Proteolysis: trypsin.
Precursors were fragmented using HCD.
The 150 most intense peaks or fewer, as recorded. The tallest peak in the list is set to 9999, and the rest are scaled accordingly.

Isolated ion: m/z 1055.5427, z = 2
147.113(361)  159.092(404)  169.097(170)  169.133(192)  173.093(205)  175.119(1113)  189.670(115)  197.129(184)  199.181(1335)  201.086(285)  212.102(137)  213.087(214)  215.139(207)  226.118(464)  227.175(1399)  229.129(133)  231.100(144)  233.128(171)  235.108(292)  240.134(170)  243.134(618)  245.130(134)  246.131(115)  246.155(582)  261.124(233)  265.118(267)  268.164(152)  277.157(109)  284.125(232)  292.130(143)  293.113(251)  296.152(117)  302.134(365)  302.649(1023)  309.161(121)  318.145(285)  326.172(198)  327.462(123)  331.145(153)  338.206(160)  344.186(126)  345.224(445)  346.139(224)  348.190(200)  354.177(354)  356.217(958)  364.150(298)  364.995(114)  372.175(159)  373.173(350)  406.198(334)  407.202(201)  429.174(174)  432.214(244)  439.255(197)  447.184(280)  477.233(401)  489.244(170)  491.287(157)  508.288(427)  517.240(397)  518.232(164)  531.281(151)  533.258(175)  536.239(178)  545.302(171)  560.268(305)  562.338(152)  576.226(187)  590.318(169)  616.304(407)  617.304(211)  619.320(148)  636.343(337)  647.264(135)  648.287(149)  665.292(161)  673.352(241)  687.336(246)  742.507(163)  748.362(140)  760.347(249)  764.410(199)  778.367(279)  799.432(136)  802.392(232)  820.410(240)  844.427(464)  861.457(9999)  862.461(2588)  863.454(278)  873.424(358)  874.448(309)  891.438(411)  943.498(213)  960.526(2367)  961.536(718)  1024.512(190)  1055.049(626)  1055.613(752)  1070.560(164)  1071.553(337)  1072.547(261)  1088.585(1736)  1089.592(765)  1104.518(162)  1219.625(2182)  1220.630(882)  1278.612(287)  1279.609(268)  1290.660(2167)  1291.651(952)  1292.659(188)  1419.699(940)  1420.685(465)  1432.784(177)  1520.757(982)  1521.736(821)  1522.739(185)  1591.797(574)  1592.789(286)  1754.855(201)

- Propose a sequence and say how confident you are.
  LLEYATEAMQVPQQYVAR
Confidence in the match: probable

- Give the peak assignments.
  y1 at 175.119 | y2 at 246.155 | y3 at 345.224 | y4 at 508.288 | y5 at 636.343 | y6 at 764.410 | y7 at 861.457 | y8 at 960.526 | y9 at 1088.585 | y10 at 1219.625 | y11 at 1290.660 | y12 at 1419.699 | y13 at 1520.757 | y14 at 1591.797 | y15 at 1754.855 | b2 at 227.175 | b3 at 356.217 | b5 at 590.318 | b7 at 820.410 | b8 at 891.438 | y2-NH3 at 229.129 | y5-NH3 at 619.320 | y7-NH3 at 844.427 | y8-NH3 at 943.498 | y9-NH3 at 1071.553 | b3-H2O at 338.206 | b6-H2O at 673.352 | b7-H2O at 802.392 | a2 at 199.181 | a8 at 863.454 | VP-CO internal at 169.133 | AT internal at 173.093 | VP internal at 197.129 | EA internal at 201.086 | LE-CO internal at 215.139 | PQ internal at 226.118 | YA internal at 235.108 | LE internal at 243.134 | EY-CO internal at 265.118 | ATE-H2O internal at 284.125 | QY internal at 292.130 | EY internal at 293.113 | ATE internal at 302.134 | AMQ internal at 331.145 | EYA-H2O internal at 346.139 | PQQ internal at 354.177 | EYA internal at 364.150 | ATEA internal at 373.173 | LEY internal at 406.198 | LEYA internal at 477.233 | PQQY internal at 517.240 | LEY internal iso1 at 407.202 | y7 iso1 at 862.461 | y8 iso1 at 961.536 | y9-NH3 iso1 at 1072.547 | y9 iso1 at 1089.592 | y10 iso1 at 1220.630 | y14 iso1 at 1592.789

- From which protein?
  Fragile X mental retardation syndrome (EmuJ_000853200, A0A068Y817), residues 324 to 341.

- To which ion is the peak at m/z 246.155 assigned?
  m/z 246.155 is due to y2, that is, the last 2 residues (AR), charge 1+.

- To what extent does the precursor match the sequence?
  Calculated m/z 1055.5355 implies an error of +6.8 ppm.

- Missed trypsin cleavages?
  Missed sites: 0.